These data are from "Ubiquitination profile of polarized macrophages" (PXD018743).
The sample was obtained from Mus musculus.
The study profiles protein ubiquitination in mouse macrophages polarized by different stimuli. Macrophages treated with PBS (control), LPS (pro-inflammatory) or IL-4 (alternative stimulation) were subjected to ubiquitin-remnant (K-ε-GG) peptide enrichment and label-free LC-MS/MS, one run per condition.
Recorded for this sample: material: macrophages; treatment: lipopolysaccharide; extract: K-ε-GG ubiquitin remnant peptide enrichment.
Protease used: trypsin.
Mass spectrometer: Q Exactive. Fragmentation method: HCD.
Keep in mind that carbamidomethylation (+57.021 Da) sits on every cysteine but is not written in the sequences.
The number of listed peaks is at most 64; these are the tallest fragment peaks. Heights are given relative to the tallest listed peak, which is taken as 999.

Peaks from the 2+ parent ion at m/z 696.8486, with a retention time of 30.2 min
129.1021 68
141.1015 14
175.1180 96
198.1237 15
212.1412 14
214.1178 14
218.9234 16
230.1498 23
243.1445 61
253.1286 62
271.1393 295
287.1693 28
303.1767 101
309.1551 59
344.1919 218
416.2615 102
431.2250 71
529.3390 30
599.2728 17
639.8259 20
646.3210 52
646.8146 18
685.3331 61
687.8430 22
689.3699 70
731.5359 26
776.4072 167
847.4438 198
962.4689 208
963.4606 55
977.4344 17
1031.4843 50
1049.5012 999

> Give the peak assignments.
175.1180: y1 +R
303.1767: y2 +Q
416.2615: y3 +I
529.3390: y4 +I
689.3699: y5 +C
776.4072: y6 +S
847.4438: y7 +A
962.4689: y8 +D
1049.5012: y9 +S
646.3210: y10^2 +K[GG]
344.1919: b2 +TK[GG]
431.2250: b3 +S
977.4344: b8
1031.4843: y9-18
599.2728: b5-18
687.8430: parent-18^2

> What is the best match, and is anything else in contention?
TK[GG]SDASCIIQR - 99%

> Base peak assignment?
m/z 1049.5012 is identified as y9, representing the last 9 residues (SDASCIIQR), charge 1+.

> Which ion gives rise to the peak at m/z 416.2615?
The peak at m/z 416.2615 comes from y3, that is, the last 3 residues (IQR), charge 1+.

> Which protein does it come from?
Ras association domain-containing protein 4 (Rassf4, Q8CB96), residues 140 to 150.

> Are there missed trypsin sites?
None were missed.